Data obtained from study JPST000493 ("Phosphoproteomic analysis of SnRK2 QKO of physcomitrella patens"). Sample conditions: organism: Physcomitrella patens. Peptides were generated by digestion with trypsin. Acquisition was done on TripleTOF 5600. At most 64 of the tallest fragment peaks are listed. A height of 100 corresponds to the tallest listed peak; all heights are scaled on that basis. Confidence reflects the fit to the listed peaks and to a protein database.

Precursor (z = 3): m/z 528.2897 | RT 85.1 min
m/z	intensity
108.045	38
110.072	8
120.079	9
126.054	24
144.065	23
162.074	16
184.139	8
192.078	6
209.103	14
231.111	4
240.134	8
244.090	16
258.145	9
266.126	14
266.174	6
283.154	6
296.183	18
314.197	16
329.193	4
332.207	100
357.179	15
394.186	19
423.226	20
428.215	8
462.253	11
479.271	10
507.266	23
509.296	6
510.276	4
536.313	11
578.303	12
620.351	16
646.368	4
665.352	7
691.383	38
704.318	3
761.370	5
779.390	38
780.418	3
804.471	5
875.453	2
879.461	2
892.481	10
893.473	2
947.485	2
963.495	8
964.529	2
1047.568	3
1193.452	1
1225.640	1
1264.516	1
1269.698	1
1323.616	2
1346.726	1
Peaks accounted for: Imm-H at 110.07 | Imm-F at 120.08 | b2 at 209.10 | y2-18 at 258.15 | b3 at 266.13 | int INE at 357.18 | b4 at 394.19 | y3 at 423.23 | int AINE at 428.22 | a5 at 479.27 | b5 at 507.27 | y4 at 536.31 | b6 at 620.35 | y5 at 665.35 | b7 at 691.38 | y6-18 at 761.37 | y6 at 779.39 | b8 at 804.47 | y7-17 at 875.45 | y7 at 892.48 | b10 at 1047.57
Assignment: AHGQLLAINEIFEK, 0.99
Chemical formula: C72H115N19O21 | Explained intensity: 44% | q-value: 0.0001 | Precursor neutral mass: 1581.847 Da